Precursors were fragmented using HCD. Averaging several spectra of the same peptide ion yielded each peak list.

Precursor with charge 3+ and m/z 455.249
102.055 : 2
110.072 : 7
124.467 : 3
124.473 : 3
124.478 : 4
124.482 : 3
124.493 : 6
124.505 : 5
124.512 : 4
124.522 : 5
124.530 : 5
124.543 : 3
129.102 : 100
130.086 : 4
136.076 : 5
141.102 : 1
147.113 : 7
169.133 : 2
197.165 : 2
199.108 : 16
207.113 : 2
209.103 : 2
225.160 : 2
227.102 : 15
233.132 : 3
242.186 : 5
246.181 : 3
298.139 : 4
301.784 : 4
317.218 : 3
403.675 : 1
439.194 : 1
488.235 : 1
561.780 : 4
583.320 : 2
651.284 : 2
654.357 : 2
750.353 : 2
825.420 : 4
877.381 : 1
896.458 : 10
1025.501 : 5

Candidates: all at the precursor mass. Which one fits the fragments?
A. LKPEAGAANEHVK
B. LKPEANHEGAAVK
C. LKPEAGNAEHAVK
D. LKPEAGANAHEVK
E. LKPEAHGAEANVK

C.

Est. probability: 99%
Ion assignments:
- 129.10: y1-H2O
- 896.46: y9
- 110.07: immonium H
- 147.11: y1
- 242.19: b2
- 1025.50: y10
- 130.09: y1-NH3
- 298.14: int. PEA
- 825.42: y8
- 561.78: y11(2+)
- 246.18: y2
- 317.22: y3
- 654.36: y6
- 102.06: immonium E
- 583.32: y5
- 225.16: b2-NH3